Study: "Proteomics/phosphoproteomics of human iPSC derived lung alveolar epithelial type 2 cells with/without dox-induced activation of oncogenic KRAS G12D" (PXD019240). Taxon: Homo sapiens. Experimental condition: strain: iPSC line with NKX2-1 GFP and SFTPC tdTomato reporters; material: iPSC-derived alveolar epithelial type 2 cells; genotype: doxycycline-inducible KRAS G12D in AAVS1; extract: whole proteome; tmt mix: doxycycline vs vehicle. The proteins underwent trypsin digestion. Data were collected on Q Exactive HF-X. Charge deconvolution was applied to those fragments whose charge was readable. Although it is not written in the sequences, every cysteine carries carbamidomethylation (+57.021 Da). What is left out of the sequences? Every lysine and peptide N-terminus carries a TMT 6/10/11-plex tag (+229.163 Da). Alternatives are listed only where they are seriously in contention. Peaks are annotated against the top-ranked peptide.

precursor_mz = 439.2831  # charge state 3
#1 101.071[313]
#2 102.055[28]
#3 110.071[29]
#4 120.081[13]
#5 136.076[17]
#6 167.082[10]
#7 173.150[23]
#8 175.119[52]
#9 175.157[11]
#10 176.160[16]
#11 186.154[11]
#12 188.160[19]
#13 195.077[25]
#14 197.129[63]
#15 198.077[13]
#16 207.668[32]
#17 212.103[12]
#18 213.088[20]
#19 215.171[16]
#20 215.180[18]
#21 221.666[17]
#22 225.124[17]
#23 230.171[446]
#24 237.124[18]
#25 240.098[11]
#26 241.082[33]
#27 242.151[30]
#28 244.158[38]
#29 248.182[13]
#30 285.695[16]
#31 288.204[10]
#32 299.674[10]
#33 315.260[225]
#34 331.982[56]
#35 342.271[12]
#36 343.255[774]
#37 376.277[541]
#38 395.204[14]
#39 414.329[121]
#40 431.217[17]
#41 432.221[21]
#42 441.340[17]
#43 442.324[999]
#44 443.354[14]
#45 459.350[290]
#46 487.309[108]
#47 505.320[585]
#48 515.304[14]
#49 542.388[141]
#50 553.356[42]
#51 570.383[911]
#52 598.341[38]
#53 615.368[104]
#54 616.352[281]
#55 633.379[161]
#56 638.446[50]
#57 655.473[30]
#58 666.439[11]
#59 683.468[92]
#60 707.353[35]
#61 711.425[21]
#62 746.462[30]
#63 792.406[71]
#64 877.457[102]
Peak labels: y1+ at 376.277; y2+ at 505.320; y3+ at 633.379; y4+ at 746.462; b1+ at 343.255; b2+ at 442.324; b3+ at 570.383; b4+ at 683.468; y2-H2O+ at 487.309; y2-H2O++ at 244.158; y3-H2O+ at 615.368; y3-NH3+ at 616.352; b3-NH3+ at 553.356; b4-NH3+ at 666.439; a1+ at 315.260; a2+ at 414.329; a3+ at 542.388; a4+ at 655.473; internal QL at 242.151; Imm-Q at 101.071; Imm-E at 102.055; cleaved tag at 230.171
Rank 1: LVQLQEK - 80%; or IVQLQEK - 15%
Neutral mass: 1314.827 Da